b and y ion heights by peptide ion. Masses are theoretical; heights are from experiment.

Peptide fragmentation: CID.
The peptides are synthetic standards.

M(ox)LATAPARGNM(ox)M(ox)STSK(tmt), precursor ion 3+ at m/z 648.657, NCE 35
261.13; 14% <b2+>
332.16; 13% <b3+>
376.28; 3% <y1+>
399.72; 4% <y5++>
433.21; 7% <b4+>
463.31; 10% <y2+>
473.23; 1% <y6++>
504.25; 12% <b5+>
558.76; 2% <y8++>
564.36; 5% <y3+>
573.77; 2% <b11++>
601.30; 3% <b6+>
636.82; 33% <y9++>
672.34; 1% <b7+>
690.81; 3% <b13++>
720.86; 81% <y11++>
741.33; 6% <b14++>
756.38; 39% <y12++>
784.85; 2% <b15++>
798.42; 5% <y5+>
806.90; 100% <y13++>
842.42; 66% <y14++>
885.46; 1% <b9+>
898.96; 3% <y15++>

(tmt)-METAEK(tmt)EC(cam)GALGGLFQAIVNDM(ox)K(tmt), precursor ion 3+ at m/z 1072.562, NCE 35
361.21; 2% <b1+>
376.28; 9% <y1+>
490.25; 6% <b2+>
523.31; 17% <y2+>
574.82; 12% <b6++>
582.32; 11% <y8++>
591.30; 3% <b3+>
638.34; 9% <y3+>
639.34; 12% <b7++>
662.34; 3% <b4+>
712.39; 3% <y10++>
719.36; 4% <b8++>
747.87; 5% <b9++>
752.38; 24% <y4+>
769.42; 16% <y12++>
783.39; 30% <b10++>
791.38; 12% <b5+>
825.96; 4% <y13++>
839.93; 29% <b11++>
851.45; 35% <y5+>
861.48; 6% <y14++>
868.44; 29% <b12++>
889.99; 4% <y15++>
896.95; 48% <b13++>
953.49; 73% <b14++>
964.53; 30% <y6+>
1027.03; 65% <b15++>
1034.52; 3% <y17++>
1035.57; 39% <y7+>
1091.06; 57% <b16++>
1126.58; 100% <b17++>
1148.64; 7% <b6+>
1163.63; 19% <y8+>
1183.12; 82% <b18++>
1213.15; 11% <y18++>
1232.65; 57% <b19++>
1277.68; 8% <b7+>
1289.67; 13% <b20++>
1310.70; 18% <y9+>
1313.19; 3% <y20++>
1347.19; 27% <b21++>
1363.72; 7% <y21++>
1420.71; 4% <b22++>
1423.78; 5% <y10+>
1428.24; 9% <y22++>
1437.71; 4% <b8+>
1480.80; 7% <y11+>
1494.73; 3% <b9+>
1537.82; 13% <y12+>
1565.77; 5% <b10+>
1650.91; 3% <y13+>
1678.85; 4% <b11+>
1735.88; 1% <b12+>
1792.90; 2% <b13+>
1905.98; 4% <b14+>
1939.00; 1% <y16+>

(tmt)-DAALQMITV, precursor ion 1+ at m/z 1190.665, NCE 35
345.20; 3% <b1+>
416.23; 6% <b2+>
487.27; 14% <b3+>
600.36; 20% <b4+>
728.41; 55% <b5+>
859.45; 83% <b6+>
972.54; 100% <b7+>
1073.59; 41% <b8+>

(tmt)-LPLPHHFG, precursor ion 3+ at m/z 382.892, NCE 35
223.11; 11% <y2+>
297.64; 100% <y5++>
343.25; 95% <b1+>
354.18; 1% <y6++>
360.17; 9% <y3+>
394.26; 4% <b5++>
402.71; 1% <y7++>
440.31; 8% <b2+>
462.78; 43% <b6++>
497.23; 12% <y4+>
553.39; 53% <b3+>
594.28; 78% <y5+>
787.50; 5% <b5+>

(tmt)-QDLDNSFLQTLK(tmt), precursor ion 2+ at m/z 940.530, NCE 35
358.23; 8% <b1+>
376.28; 100% <y1+>
473.26; 8% <b2+>
489.36; 53% <y2+>
489.81; 22% <y6++>
533.33; 3% <y7++>
586.34; 14% <b3+>
590.41; 86% <y3+>
647.86; 31% <y9++>
701.37; 86% <b4+>
704.41; 8% <y10++>
718.47; 67% <y4+>
815.41; 61% <b5+>
831.55; 67% <y5+>
902.44; 69% <b6+>
978.62; 42% <y6+>
1049.51; 56% <b7+>
1065.65; 56% <y7+>
1162.59; 92% <b8+>
1179.69; 64% <y8+>
1290.65; 72% <b9+>
1294.72; 25% <y9+>
1391.70; 33% <b10+>
1407.80; 61% <y10+>
1504.78; 44% <b11+>
1522.83; 28% <y11+>

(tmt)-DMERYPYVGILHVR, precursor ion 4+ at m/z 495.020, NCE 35
175.12; 5% <y1+>
206.13; 10% <y3++>
213.14; 1% <y5+++>
262.67; 13% <y4++>
274.19; 9% <y2+>
319.21; 3% <y5++>
345.20; 15% <b1+>
347.72; 7% <y6++>
351.88; 1% <y9+++>
381.19; 5% <b4++>
397.26; 1% <y7++>
406.23; 1% <y10+++>
411.25; 35% <y3+>
458.27; 8% <y11+++>
462.73; 22% <b5++>
476.24; 9% <b2+>
478.79; 7% <y8++>
501.28; 2% <y12+++>
511.25; 2% <b6++>
524.33; 35% <y4+>
527.31; 3% <y9++>
544.96; 10% <y13+++>
568.63; 14% <b12+++>
592.78; 55% <b7++>
601.65; 2% <b13+++>
605.28; 6% <b3+>
608.85; 5% <y10++>
637.41; 4% <y5+>
642.32; 18% <b8++>
670.83; 100% <b9++>
686.90; 2% <y11++>
694.44; 17% <y6+>
727.37; 72% <b10++>
783.91; 11% <b11++>
793.50; 2% <y7+>
816.94; 2% <y13++>

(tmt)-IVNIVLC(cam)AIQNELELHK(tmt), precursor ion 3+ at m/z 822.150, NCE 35
257.17; 8% <y2++>
313.71; 3% <y3++>
343.25; 21% <b1+>
376.28; 100% <y1+>
378.23; 1% <y4++>
434.78; 13% <y5++>
442.32; 13% <b2+>
499.30; 13% <y6++>
513.33; 80% <y2+>
556.37; 51% <b3+>
620.35; 13% <y8++>
626.42; 46% <y3+>
669.45; 38% <b4+>
676.89; 8% <y9++>
712.41; 11% <y10++>
755.46; 37% <y4+>
768.52; 65% <b5+>
792.42; 14% <y11++>
848.97; 8% <y12++>
868.55; 29% <y5+>
881.60; 38% <b6+>
898.50; 23% <y13++>
955.04; 8% <y14++>
997.59; 14% <y6+>
1012.06; 13% <y15++>
1041.63; 23% <b7+>
1045.09; 33% <b16++>
1061.60; 13% <y16++>
1111.63; 23% <y7+>
1112.67; 55% <b8+>
1225.75; 31% <b9+>
1239.69; 15% <y8+>
1353.81; 18% <b10+>
1423.81; 3% <y10+>
1467.86; 3% <b11+>
1583.84; 6% <y11+>
1596.90; 5% <b12+>
1696.93; 2% <y12+>
1839.02; 3% <b14+>
1952.11; 8% <b15+>